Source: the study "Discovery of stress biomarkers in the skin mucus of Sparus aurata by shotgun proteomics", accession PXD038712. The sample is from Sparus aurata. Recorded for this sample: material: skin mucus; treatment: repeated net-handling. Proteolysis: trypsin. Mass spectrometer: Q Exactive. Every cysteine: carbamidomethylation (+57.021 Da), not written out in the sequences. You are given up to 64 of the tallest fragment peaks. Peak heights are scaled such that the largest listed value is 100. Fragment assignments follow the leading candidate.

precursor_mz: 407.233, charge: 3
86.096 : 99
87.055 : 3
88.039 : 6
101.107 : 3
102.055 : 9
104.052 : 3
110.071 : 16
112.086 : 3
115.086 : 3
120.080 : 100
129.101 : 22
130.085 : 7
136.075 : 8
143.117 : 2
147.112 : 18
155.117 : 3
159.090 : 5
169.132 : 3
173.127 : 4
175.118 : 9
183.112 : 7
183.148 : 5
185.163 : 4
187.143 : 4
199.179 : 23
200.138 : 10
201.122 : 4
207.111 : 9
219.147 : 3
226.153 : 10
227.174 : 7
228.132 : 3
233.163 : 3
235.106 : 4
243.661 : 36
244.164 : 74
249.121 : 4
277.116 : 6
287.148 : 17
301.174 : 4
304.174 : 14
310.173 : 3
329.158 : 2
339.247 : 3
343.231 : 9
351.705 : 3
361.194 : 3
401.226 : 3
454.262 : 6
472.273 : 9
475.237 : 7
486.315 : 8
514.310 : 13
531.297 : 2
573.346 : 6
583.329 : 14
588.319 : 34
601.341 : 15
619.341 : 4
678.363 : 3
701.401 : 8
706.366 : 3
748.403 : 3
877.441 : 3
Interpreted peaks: 86.096 -> imm. L/I | 101.107 -> imm. K | 102.055 -> imm. E | 112.086 -> imm. R-NH3 | 120.080 -> imm. F | 129.101 -> y1-H2O | 130.085 -> y1-NH3 | 147.112 -> y1 | 173.127 -> LS-CO internal | 183.112 -> LS-H2O internal | 201.122 -> LS internal | 207.111 -> SF-CO internal | 226.153 -> y2-H2O | 235.106 -> SF internal | 244.164 -> y2 | 249.121 -> FE-CO internal | 277.116 -> FE internal | 287.148 -> b2-NH3 | 301.174 -> b5²⁺ | 304.174 -> b2 | 310.173 -> y5²⁺ | 343.231 -> y3 | 401.226 -> b3 | 454.262 -> y4-H2O | 472.273 -> y4 | 486.315 -> a4 | 514.310 -> b4 | 573.346 -> a5 | 583.329 -> b5-H2O | 601.341 -> b5 | 619.341 -> y5 | 706.366 -> y6 | 748.403 -> b6
Plausible peptides:
- FRPLSFEVPK: 99%
Formula: C59H90N14O14 | Calculated monoisotopic mass: 1218.6761 Da | Share of listed intensity explained: 69% | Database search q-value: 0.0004 | Source protein: GDP-mannose pyrophosphorylase Aa (GMPPA, A0A671XDT0) | Location: 40-49 | Order not fixed by the main ion series: F1-R2